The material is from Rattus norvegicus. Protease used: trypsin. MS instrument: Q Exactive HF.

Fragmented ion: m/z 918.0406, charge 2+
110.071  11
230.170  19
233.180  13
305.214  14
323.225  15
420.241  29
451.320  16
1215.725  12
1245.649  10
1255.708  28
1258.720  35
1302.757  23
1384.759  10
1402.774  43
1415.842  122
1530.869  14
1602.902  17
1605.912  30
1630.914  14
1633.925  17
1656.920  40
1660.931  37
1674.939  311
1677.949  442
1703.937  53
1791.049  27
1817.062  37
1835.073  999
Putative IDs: unidentified
Precursor neutral mass: 1834.067 Da